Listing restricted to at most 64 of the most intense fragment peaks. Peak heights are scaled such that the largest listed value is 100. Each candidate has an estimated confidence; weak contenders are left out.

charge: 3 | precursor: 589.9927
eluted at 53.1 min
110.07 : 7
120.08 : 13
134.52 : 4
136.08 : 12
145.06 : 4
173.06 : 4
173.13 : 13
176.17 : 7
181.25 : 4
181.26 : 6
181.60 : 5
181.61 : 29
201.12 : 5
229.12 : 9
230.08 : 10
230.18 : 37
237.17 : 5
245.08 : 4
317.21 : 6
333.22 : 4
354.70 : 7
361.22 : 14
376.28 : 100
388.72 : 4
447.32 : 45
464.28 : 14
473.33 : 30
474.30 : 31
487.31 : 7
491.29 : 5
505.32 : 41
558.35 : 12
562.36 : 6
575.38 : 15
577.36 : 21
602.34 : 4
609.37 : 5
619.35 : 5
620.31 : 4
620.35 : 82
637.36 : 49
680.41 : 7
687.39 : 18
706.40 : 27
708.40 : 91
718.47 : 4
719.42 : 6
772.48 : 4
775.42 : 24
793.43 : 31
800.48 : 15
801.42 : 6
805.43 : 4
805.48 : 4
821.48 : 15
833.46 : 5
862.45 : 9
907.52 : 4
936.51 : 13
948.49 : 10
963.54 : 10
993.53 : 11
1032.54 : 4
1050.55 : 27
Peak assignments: y(1) +K[TMT6plex] (376.28), y(2) +A (447.32), y(3) +Q (575.38), y(5) +S[Formyl]D (805.43), y(6) +G (862.45), b(1) +[TMT6plex]-S (317.21), b(2) +F (464.28), b(3) +L (577.36), b(4) +E (706.40), b(5) +S (793.43), b(7) +LG (963.54), y(3)-17 (558.35), b(5)-18 (775.42), imm(F) (120.08)
Candidates:
* [TMT6plex]-SFLESLGS[Formyl]DQAK[TMT6plex] (prob. 90%)
Elemental formula: C72[13C]8H128N16[15N]2O26
Share of listed intensity explained: 32%
Protein's organism: Escherichia coli

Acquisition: The sample was taken from Escherichia coli. Sample details: strain: DH5-alpha; material: cell lysate digest; medium: LB broth. Cleavage enzyme: trypsin. Fragmentation: HCD; instrument: Orbitrap Fusion.